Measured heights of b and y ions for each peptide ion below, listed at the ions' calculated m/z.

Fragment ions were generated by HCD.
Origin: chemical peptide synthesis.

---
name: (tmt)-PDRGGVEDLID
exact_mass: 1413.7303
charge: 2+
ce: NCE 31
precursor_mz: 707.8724
mz: [247.13, 406.23, 442.25, 470.76, 528.27, 584.81, 598.35, 641.35, 940.50, 973.49, 1055.53, 1168.62]
height: [70, 20, 80, 90, 1000, 640, 20, 680, 20, 40, 70, 100]
assignment: ["y2", "b6++", "b2", "b7++", "b8++", "b9++", "b3", "b10++", "b7", "y9", "b8", "b9"]

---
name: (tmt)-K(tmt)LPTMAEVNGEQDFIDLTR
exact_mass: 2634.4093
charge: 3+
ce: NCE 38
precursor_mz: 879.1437
mz: [175.12, 276.17, 294.22, 350.76, 389.25, 399.29, 449.81, 504.28, 515.33, 550.85, 587.43, 615.37, 617.36, 664.90, 700.51, 764.43, 878.99, 879.46, 898.61, 1007.52, 1029.65, 1100.69, 1136.56, 1193.58, 1229.73, 1328.80]
height: [530, 140, 370, 450, 1000, 90, 970, 190, 810, 590, 620, 730, 130, 140, 340, 730, 20, 460, 140, 150, 100, 90, 60, 760, 140, 40]
assignment: ["y1", "y2", "b1++", "b2++", "y3", "b3++", "b4++", "y4", "b5++", "b6++", "b1", "b7++", "y5", "b8++", "b2", "y6", "b12++", "y7", "b4", "y8", "b5", "b6", "y9", "y10", "b7", "b8"]

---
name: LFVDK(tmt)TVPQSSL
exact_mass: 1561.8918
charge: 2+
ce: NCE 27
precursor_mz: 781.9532
mz: [219.13, 261.16, 306.17, 467.28, 475.26, 516.82, 531.28, 629.37, 630.35, 672.89, 716.41, 832.51, 933.56, 1032.63, 1203.68, 1257.74, 1302.75]
height: [20, 50, 20, 30, 10, 40, 1000, 30, 40, 40, 40, 40, 130, 870, 20, 20, 10]
assignment: ["y2", "b2", "y3", "b6++", "b4", "b7++", "y5", "b9++", "y6", "b10++", "b11++", "b5", "b6", "b7", "y9", "b9", "y10"]

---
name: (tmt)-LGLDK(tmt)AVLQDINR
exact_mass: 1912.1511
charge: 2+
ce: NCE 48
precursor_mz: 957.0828
mz: [175.12, 289.16, 343.25, 400.28, 402.25, 513.36, 517.27, 528.84, 578.38, 628.39, 634.92, 643.39, 756.46, 758.42, 928.52, 985.64, 1285.78]
height: [870, 160, 460, 480, 1000, 160, 130, 200, 80, 760, 30, 220, 130, 80, 70, 100, 60]
assignment: ["y1", "y2", "b1", "b2", "y3", "b3", "y4", "b6++", "b7++", "b4", "b8++", "y9++", "b10++", "y6", "y8", "b5", "y9"]

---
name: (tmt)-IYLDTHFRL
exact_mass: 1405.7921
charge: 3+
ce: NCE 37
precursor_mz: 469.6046
mz: [132.10, 286.67, 288.20, 337.19, 343.25, 394.71, 435.27, 486.77, 506.32, 572.33, 619.40, 673.38, 734.43, 788.40, 835.48, 901.49, 1064.55]
height: [20, 620, 110, 220, 890, 30, 930, 10, 1000, 370, 210, 190, 610, 160, 60, 30, 30]
assignment: ["y1", "y4++", "y2", "y5++", "b1", "y6++", "y3", "b6++", "b2", "y4", "b3", "y5", "b4", "y6", "b5", "y7", "y8"]

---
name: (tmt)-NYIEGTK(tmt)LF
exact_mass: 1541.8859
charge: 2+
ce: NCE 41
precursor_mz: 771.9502
mz: [344.21, 507.28, 620.36, 632.87, 636.43, 737.48, 749.40, 794.50, 806.42, 907.47, 923.54, 1036.62, 1199.69]
height: [900, 1000, 560, 170, 260, 60, 480, 370, 200, 230, 290, 170, 100]
assignment: ["b1", "b2", "b3", "b7++", "y3", "y4", "b4", "y5", "b5", "b6", "y6", "y7", "y8"]

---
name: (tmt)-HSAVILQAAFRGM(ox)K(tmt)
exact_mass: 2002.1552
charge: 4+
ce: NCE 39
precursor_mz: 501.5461
mz: [184.12, 227.63, 263.15, 312.69, 367.23, 368.72, 369.23, 376.28, 425.77, 442.25, 454.26, 477.77, 513.29, 523.31, 525.30, 546.32, 577.32, 580.33, 624.37, 633.86, 634.37, 690.41, 737.45, 850.53]
height: [50, 170, 300, 260, 190, 30, 90, 100, 20, 70, 210, 170, 380, 10, 910, 150, 420, 50, 1000, 240, 150, 60, 260, 30]
assignment: ["b1++", "b2++", "b3++", "b4++", "b1", "y4++", "b5++", "y1", "b6++", "y5++", "b2", "y6++", "y7++", "y2", "b3", "y13+++", "y8++", "y3", "b4", "y9++", "b10++", "y10++", "b5", "b6"]

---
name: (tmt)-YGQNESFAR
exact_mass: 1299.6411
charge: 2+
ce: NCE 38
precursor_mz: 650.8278
mz: [175.12, 246.16, 393.23, 450.26, 454.71, 480.26, 578.31, 609.30, 692.36, 723.34, 821.40, 851.40, 908.43, 1055.50, 1126.54]
height: [1000, 110, 450, 200, 60, 610, 340, 70, 350, 110, 390, 60, 870, 170, 230]
assignment: ["y1", "y2", "b1", "b2", "y8++", "y4", "b3", "y5", "b4", "y6", "b5", "y7", "b6", "b7", "b8"]

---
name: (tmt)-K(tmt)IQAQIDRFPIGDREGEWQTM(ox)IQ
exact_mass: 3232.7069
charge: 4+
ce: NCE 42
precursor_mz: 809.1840
mz: [147.08, 260.16, 294.22, 350.76, 407.20, 414.79, 450.31, 471.30, 514.34, 520.32, 552.67, 570.88, 587.43, 590.37, 609.37, 628.39, 647.72, 700.51, 706.44, 742.76, 761.77, 779.98, 804.78, 828.57, 866.81, 909.50, 943.18, 971.07, 1027.67, 1255.78]
height: [1000, 290, 180, 110, 10, 280, 140, 270, 330, 20, 20, 110, 200, 30, 20, 360, 160, 40, 170, 30, 40, 40, 270, 50, 90, 120, 80, 200, 50, 110]
assignment: ["y1", "y2", "b1++", "b2++", "y3", "b3++", "b4++", "b8+++", "b5++", "b9+++", "b10+++", "b6++", "b1", "b11+++", "b12+++", "b7++", "b13+++", "b2", "b8++", "b15+++", "b16+++", "b9++", "b17+++", "b3", "b18+++", "b19+++", "b20+++", "b13++", "b5", "b7"]

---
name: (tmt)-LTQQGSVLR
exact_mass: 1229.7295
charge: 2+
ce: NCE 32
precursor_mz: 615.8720
mz: [175.12, 288.20, 343.25, 387.27, 444.30, 474.30, 531.32, 572.36, 659.38, 700.42, 757.44, 787.44, 844.47, 888.49, 943.54, 1056.63]
height: [783, 65, 402, 43, 141, 43, 141, 239, 152, 185, 185, 239, 696, 1000, 696, 543]
assignment: ["y1", "y2", "b1", "y3", "b2", "y4", "y5", "b3", "y6", "b4", "b5", "y7", "b6", "y8", "b7", "b8"]

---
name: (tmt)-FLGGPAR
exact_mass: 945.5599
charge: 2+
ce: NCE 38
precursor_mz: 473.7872
mz: [175.12, 229.13, 246.16, 343.21, 377.24, 400.23, 457.25, 490.32, 547.34, 570.34, 604.37, 701.42, 772.46]
height: [890, 50, 10, 40, 340, 50, 200, 160, 210, 270, 1000, 50, 160]
assignment: ["y1", "y5++", "y2", "y3", "b1", "y4", "y5", "b2", "b3", "y6", "b4", "b5", "b6"]